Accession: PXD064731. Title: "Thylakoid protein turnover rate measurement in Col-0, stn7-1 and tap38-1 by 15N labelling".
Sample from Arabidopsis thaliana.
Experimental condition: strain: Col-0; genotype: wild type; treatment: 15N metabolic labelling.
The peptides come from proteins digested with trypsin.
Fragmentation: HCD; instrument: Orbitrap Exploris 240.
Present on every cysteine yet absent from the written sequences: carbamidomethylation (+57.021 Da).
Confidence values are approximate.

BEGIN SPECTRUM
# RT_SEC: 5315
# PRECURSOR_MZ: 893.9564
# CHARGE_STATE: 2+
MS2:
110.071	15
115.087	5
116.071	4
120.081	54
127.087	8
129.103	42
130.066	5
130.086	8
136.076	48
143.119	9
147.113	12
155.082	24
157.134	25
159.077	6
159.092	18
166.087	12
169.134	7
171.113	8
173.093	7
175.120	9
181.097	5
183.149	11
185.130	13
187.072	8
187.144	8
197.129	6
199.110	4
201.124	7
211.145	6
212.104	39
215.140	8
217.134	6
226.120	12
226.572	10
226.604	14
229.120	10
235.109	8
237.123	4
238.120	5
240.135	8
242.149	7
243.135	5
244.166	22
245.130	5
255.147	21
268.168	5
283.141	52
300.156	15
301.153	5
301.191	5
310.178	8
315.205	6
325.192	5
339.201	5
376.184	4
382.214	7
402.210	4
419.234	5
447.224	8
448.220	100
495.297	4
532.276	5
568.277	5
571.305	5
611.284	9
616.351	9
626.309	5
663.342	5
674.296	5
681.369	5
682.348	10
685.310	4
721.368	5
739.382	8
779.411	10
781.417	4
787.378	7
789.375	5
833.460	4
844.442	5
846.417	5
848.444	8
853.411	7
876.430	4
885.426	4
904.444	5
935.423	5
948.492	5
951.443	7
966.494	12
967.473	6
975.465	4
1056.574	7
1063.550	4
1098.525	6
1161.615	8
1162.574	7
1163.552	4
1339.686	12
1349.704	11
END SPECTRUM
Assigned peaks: y1 +F at 166.087, y2 +A at 237.123, y5 +PGG at 448.220, y6 +Y at 611.284, b2 +IG at 171.113, b5 +GGP at 382.214, b6 +L at 495.297, b8 +GE at 681.369, b11 +GLD at 966.494, b12 +P at 1063.550, b14 +LY at 1339.686, b8-H2O at 663.342, b10-H2O at 833.460, b11-H2O at 948.492, a2 at 143.119, parent-NH3++ at 885.426, int GGP at 212.104, int GPL at 268.168, int PGGA at 283.141, int LGE at 300.156, immonium F at 120.081, immonium Y at 136.076
Plausible peptides:
1. IGGGPLGEGLDPLYPGGAF | 0.99
PTMs: none
Chemical formula: C83H123N19O25
Error: +2.5 ppm
Matched intensity: 39%
Cleavages seen: 10 of 18
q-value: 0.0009
Measured neutral mass: 1785.898 Da